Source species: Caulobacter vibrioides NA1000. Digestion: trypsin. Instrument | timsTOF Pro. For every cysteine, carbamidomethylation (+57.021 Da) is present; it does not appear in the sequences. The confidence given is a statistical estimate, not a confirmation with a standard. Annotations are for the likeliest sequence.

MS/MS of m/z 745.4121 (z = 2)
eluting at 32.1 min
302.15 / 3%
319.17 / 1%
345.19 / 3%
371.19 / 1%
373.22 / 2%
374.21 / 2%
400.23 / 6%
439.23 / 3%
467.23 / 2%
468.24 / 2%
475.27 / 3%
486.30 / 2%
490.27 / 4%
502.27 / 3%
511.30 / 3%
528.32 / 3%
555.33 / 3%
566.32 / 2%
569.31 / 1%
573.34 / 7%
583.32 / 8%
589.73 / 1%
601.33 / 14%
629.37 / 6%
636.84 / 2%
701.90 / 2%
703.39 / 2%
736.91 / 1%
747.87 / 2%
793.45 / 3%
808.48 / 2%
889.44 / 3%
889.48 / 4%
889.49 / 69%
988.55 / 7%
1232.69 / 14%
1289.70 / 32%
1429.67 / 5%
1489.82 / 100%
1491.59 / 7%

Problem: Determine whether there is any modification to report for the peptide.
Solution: No reportable modification.

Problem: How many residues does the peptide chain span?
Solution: 13 residues.

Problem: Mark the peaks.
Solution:
  302.15 int(GPF)
  400.23 y3+
  490.27 int(PYTK)
  502.27 b5+
  511.30 y4-NH3+
  528.32 y4+
  573.34 a6+
  583.32 b6-H2O+
  601.33 b6+
  629.37 y5+
  636.84 y11-NH3++
  701.90 y12++
  736.91 parent-NH3++
  889.49 y7+
  988.55 y8+
  1232.69 y10+
  1289.70 y11+
  1489.82 parent+

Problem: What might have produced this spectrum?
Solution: SLGPFVPYTKPQR - 0.99